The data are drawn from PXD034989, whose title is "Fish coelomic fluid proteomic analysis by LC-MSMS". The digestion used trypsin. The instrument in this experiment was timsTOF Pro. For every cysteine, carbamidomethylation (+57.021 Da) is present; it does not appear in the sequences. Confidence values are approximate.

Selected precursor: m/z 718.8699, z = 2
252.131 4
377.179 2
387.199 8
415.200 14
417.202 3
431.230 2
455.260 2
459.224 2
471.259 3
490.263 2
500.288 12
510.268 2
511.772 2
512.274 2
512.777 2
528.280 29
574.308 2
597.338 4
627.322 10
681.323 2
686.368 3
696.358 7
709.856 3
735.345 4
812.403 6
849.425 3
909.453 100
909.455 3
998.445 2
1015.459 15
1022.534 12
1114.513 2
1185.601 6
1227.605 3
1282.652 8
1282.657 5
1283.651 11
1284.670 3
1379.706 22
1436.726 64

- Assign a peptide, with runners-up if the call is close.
  1) GPPYLPNAHLSDR (0.99)

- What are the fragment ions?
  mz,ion
252.131,b3
377.179,y3
415.200,b4
471.259,int. PPYL
490.263,y4
500.288,a5
510.268,b5-H2O
511.772,y9 2+
512.274,y9 2+ iso1
512.777,y9 2+ iso2
528.280,b5
627.322,y5
681.323,y6-NH3
709.856,prec-H2O 2+
812.403,y7
909.453,y8
1022.534,y9
1185.601,y10
1282.652,y11
1283.651,y11 iso1
1379.706,y12
1436.726,prec

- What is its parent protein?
  Sushi domain-containing protein (GSONMT00061149001, A0A060WS00, Oncorhynchus mykiss), residues 221 to 233; it is shared, with other genes numbering 2.

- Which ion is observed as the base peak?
  For m/z 909.453, the assignment is y8: the last 8 residues (PNAHLSDR), charge 1+.

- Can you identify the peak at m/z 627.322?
  The annotation at m/z 627.322 is y5, which stands for the last 5 residues (HLSDR), charge 1+.

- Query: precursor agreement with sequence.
  Against the calculated m/z of 718.8677, the error is +3.1 ppm.